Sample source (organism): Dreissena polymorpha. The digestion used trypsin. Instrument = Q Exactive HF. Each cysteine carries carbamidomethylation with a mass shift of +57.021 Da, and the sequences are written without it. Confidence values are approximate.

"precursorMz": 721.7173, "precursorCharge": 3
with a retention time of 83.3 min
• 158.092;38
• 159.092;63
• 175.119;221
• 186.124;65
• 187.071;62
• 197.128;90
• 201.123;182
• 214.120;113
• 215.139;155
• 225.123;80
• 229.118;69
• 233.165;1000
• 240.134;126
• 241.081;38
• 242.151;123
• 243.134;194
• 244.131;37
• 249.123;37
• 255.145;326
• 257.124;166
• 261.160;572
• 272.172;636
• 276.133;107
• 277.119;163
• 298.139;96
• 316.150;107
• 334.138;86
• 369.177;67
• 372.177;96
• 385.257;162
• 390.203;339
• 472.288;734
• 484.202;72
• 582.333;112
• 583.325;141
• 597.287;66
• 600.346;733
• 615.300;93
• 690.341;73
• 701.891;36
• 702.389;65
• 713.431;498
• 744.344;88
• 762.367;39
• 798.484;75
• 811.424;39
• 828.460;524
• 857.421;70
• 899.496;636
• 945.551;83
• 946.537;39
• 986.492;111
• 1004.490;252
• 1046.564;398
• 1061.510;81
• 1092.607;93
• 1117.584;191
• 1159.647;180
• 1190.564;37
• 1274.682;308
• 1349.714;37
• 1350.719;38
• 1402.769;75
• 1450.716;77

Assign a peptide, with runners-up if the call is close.
  LFELEEKDLFADLQSLPR - 99%

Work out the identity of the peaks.
233.165	a2
472.288	y4
600.346	y5
272.172	y2
899.496	y8
261.160	b2
828.460	y7
713.431	y6
1046.564	y9
390.203	b3
255.145	y2-NH3
1274.682	y11
1004.490	b8
175.119	y1
243.134	int EL
1117.584	b9
201.123	int SL
1159.647	y10
277.119	int FE
385.257	y3
215.139	int EL-CO
583.325	y5-NH3
242.151	int LQ
582.333	y5-H2O
986.492	b8-H2O
372.177	int ELE
334.138	int FAD
225.123	int EL-H2O
1450.716	b12
1402.769	y12
229.118	int DL
187.071	int AD
811.424	y7-NH3
158.092	y1-NH3
249.123	int FE-CO
244.131	int KD
701.891	y12²⁺